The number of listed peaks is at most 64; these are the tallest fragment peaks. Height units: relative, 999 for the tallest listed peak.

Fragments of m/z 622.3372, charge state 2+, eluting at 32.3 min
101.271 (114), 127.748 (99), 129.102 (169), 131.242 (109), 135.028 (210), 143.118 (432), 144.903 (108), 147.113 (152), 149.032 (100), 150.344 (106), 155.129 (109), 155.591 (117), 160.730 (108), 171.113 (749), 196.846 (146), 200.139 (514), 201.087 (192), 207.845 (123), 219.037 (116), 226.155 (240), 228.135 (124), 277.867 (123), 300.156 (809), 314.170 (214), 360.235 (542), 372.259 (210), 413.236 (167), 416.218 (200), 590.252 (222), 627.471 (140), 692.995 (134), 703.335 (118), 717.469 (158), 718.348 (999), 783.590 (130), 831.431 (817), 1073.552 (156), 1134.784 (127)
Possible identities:
1. VAELLGEGDGRK, near certain
PTMs: none | Backbone bonds with an ion: 6 of 11 | Organism: Mus musculus | Precursor neutral mass: 1242.660 Da
What each peak is: 718.348: y7, 831.431: y8, 300.156: b3, 171.113: b2, 360.235: y3, 143.118: a2, 314.170: internal-AEL, 416.218: y8²⁺, 201.087: internal-AE, 129.102: y1-H2O, 413.236: b4, 1073.552: y10, 147.113: y1

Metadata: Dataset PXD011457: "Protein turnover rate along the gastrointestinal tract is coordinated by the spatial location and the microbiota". The biological source of the sample is Mus musculus. Recorded for this sample: fraction: SAX fraction pH 11. Proteins were subjected to digestion with trypsin. Frag. method: HCD.